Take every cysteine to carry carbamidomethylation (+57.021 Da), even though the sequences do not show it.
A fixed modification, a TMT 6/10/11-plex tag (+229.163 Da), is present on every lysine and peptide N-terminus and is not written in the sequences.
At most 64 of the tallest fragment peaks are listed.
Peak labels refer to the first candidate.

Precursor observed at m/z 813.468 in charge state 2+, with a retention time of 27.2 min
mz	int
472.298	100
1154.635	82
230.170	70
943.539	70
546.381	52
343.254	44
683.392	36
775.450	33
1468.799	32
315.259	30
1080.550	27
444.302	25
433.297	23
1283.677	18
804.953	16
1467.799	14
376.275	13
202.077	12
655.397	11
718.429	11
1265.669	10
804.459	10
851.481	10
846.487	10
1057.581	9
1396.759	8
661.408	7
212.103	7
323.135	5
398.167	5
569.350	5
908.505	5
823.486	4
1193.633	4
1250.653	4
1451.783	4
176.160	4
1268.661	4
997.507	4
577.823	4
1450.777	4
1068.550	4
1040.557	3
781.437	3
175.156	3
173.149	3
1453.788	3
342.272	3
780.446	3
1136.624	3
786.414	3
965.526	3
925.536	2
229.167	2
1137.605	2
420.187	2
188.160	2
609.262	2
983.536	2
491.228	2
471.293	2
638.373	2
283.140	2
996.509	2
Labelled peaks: b2+ (472.298) | y10+ (1154.635) | intact tag (230.170) | y8+ (943.539) | y3+ (546.381) | b1+ (343.254) | b4+ (683.392) | y6+ (775.450) | a1+ (315.259) | b9+ (1080.550) | a2+ (444.302) | y2+ (433.297) | y11+ (1283.677) | precursor-NH3++ (804.953) | y1+ (376.275) | a4+ (655.397) | y5+ (718.429) | y11-H2O+ (1265.669) | precursor-H2O++ (804.459) | b6+ (851.481) | y7+ (846.487) | y9+ (1057.581) | y4+ (661.408) | internal PN (212.103) | internal PAGGD (398.167) | b3+ (569.350) | b7+ (908.505) | a6+ (823.486) | b10+ (1193.633) | b11+ (1250.653) | y10++ (577.823) | y9-NH3+ (1040.557) | b5+ (780.446) | y10-H2O+ (1136.624) | b8+ (965.526) | y8-H2O+ (925.536) | y10-NH3+ (1137.605) | internal NPA (283.140)
What it could be: {"IEPNPAGGDLGK": 0.99}
Chemical formula: C66[13C]8H122N16[15N]2O22
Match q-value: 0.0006
Observed mass: 1624.921 Da

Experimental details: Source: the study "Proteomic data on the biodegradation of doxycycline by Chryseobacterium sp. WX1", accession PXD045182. The analysed material came from Chryseobacterium sp. P567. Sample details: strain: WX1; material: cells; time: 24 h; medium: doxycycline degradation medium. Cleaved with trypsin. Tandem mass spectra were obtained on Orbitrap Exploris 480 by means of HCD fragmentation.